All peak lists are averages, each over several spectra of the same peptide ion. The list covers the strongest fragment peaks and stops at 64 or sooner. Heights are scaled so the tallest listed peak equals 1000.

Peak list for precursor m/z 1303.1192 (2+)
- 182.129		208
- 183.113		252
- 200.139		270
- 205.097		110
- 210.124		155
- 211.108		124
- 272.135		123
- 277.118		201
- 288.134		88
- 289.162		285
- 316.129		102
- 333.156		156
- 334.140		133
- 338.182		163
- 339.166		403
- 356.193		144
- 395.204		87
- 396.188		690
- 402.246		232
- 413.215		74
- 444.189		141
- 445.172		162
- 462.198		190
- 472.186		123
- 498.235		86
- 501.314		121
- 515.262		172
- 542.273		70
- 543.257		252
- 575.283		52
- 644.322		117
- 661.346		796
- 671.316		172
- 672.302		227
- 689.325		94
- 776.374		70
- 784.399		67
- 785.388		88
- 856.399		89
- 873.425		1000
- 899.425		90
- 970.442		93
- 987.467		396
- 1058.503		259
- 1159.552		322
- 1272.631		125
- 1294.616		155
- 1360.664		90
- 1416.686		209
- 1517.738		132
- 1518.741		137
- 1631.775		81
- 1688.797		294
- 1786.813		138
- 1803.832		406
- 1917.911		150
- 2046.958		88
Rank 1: QVQGFEIN[Deamidated]GNTGSLTANPDC[Carbamidomethyl]VINR
Estimated confidence: 0.99
Alternatives: -
Modified residues: deamidation on N8 and carbamidomethylation on C20 | Elemental formula: C108H173N33O40S | Share of listed intensity explained: 87% | Protein: Penicillin-binding protein activator LpoA (lpoA, P45464)
Peak identities:
  200.14 a2
  205.10 int(GF)
  210.12 b2-H2O
  211.11 b2-NH3
  272.14 y2-NH3
  277.12 int(FE)
  289.16 y2
  316.13 int(GFE-H2O)
  333.16 int(QGF)
  334.14 int(GFE)
  338.18 b3-H2O
  339.17 b3-NH3
  356.19 b3
  395.20 b4-H2O
  396.19 b4-NH3
  402.25 y3
  413.22 b4
  462.20 int(QGFE)
  472.19 int(PDC[Carbamidomethyl]V)
  501.31 y4
  542.27 b5-H2O
  543.26 b5-NH3
  644.32 y5-NH3
  661.35 y5
  671.32 b6-H2O
  672.30 b6-NH3
  689.33 b6
  776.37 y6
  784.40 b7-H2O
  785.39 b7-NH3
  856.40 y7-NH3
  873.43 y7
  899.43 b8-H2O
  970.44 y8-NH3
  987.47 y8
  1058.50 y9
  1159.55 y10
  1272.63 y11
  1294.62 parent-NH3++
  1416.69 y13
  1517.74 y14
  1518.74 y14 iso1
  1631.78 y15
  1688.80 y16
  1786.81 y17-NH3
  1803.83 y17

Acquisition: The specimen is from Escherichia coli. Fragmentation type: HCD.